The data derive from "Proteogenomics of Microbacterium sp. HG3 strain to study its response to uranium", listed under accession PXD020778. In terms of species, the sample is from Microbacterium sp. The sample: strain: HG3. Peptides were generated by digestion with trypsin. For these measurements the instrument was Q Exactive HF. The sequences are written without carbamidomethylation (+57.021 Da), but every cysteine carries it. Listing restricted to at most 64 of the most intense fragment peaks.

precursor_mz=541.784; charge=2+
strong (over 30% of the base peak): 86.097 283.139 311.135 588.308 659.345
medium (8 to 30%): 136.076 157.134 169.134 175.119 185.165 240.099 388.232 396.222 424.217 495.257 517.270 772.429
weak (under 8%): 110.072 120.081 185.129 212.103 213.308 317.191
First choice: [Gln->pyro-Glu]-QGAALAAEAAAR
P(correct): 0.99
Elemental formula: C45H75N15O16
Explained intensity: 90%
Bonds covered: 8 of 11
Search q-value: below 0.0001
Measured neutral mass: 1081.553 Da
Order not fixed by the main ion series: Q1-A3
Matched peaks:
* 175.119 = y1 +R
* 317.191 = y3 +AA
* 388.232 = y4 +A
* 517.270 = y5 +E
* 588.308 = y6 +A
* 659.345 = y7 +A
* 772.429 = y8 +L
* 240.099 = b3 +[Gln->pyro-Glu]-QGA
* 311.135 = b4 +A
* 424.217 = b5 +L
* 495.257 = b6 +A
* 212.103 = a3
* 283.139 = a4
* 396.222 = a5
* 157.134 = int. AL-CO
* 185.129 = int. AL
* 86.097 = immonium L/I